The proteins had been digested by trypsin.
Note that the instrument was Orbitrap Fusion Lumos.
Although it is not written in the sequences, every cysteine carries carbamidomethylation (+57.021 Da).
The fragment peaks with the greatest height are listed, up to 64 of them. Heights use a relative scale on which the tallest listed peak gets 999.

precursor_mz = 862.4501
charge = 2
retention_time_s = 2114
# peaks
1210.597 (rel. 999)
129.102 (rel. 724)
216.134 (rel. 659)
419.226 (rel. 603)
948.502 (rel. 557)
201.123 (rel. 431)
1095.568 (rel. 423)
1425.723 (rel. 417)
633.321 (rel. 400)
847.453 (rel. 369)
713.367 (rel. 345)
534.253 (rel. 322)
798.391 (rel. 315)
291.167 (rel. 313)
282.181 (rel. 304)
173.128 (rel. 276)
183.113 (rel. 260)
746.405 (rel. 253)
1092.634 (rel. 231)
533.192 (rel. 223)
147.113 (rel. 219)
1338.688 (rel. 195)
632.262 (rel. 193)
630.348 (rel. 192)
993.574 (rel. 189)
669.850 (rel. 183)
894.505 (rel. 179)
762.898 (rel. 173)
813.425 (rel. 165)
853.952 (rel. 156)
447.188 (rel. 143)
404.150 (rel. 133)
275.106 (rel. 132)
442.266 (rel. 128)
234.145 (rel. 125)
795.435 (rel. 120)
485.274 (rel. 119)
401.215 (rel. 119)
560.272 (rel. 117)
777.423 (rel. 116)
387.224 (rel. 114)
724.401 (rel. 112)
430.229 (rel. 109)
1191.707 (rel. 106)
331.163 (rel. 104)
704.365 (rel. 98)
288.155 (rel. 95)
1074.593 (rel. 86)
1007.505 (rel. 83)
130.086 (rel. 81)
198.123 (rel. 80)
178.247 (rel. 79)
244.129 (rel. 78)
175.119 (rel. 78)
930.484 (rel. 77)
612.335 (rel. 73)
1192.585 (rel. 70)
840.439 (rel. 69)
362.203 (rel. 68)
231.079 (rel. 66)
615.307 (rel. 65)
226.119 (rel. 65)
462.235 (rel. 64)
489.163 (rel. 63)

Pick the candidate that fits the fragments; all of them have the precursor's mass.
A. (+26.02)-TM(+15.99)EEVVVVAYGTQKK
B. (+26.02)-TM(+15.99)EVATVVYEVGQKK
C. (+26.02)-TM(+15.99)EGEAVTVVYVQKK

Candidate A: (+26.02)-TM(+15.99)EEVVVVAYGTQKK. Counting the matched b and y ions gives 11 for A, 3 for B and 3 for C.

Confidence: 90%
Peak identities: 147.113: y1, 724.401: y6, 795.435: y7, 894.505: y8, 993.574: y9, 1092.634: y10, 1191.707: y11, 275.106: b2, 404.150: b3, 533.192: b4, 632.262: b5, 129.102: y1-H2O, 130.086: y1-NH3, 777.423: y7-H2O